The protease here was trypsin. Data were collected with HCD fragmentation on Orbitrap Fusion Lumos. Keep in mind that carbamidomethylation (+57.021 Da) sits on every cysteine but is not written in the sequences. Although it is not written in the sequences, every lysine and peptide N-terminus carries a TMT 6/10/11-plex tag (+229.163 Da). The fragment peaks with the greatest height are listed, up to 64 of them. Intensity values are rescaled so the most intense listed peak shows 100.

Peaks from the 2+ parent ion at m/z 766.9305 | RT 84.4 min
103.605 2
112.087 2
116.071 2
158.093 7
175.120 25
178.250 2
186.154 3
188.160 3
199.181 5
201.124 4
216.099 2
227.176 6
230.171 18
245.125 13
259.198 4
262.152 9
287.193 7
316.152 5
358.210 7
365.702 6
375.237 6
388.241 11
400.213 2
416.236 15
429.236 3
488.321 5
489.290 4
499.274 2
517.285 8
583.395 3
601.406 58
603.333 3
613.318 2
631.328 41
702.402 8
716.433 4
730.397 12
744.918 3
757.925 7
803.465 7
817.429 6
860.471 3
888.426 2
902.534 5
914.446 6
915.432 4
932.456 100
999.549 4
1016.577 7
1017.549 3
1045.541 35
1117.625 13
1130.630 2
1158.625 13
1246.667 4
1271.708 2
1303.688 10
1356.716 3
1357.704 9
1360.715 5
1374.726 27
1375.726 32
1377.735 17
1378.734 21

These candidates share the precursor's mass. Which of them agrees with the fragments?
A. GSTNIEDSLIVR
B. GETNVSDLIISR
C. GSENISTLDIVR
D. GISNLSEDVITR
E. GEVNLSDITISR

GETNVSDLIISR (B).

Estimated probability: 99%
Matched peaks:
| m/z | ion |
|---|---|
| 175.120 | y1 |
| 262.152 | y2 |
| 375.237 | y3 |
| 488.321 | y4 |
| 601.406 | y5 |
| 716.433 | y6 |
| 803.465 | y7 |
| 902.534 | y8 |
| 1016.577 | y9 |
| 1117.625 | y10 |
| 1246.667 | y11 |
| 287.193 | b1 |
| 416.236 | b2 |
| 517.285 | b3 |
| 631.328 | b4 |
| 730.397 | b5 |
| 817.429 | b6 |
| 932.456 | b7 |
| 1045.541 | b8 |
| 1158.625 | b9 |
| 1271.708 | b10 |
| 158.093 | y1-NH3 |
| 245.125 | y2-NH3 |
| 358.210 | y3-NH3 |
| 583.395 | y5-H2O |
| 999.549 | y9-NH3 |
| 499.274 | b3-H2O |
| 613.318 | b4-H2O |
| 914.446 | b7-H2O |
| 915.432 | b7-NH3 |
| 259.198 | a1 |
| 388.241 | a2 |
| 489.290 | a3 |
| 603.333 | a4 |
| 702.402 | a5 |
| 1017.549 | a8 |
| 1130.630 | a9 |
| 757.925 | parent-H2O 2+ |
| 199.181 | int(LI-CO) |
| 201.124 | int(IS) |
| 216.099 | int(TN) |
| 227.176 | int(LI) |
| 316.152 | int(SDL) |
| 429.236 | int(SDLI) |
| 112.087 | immonium R-NH3 |
| 230.171 | whole tag |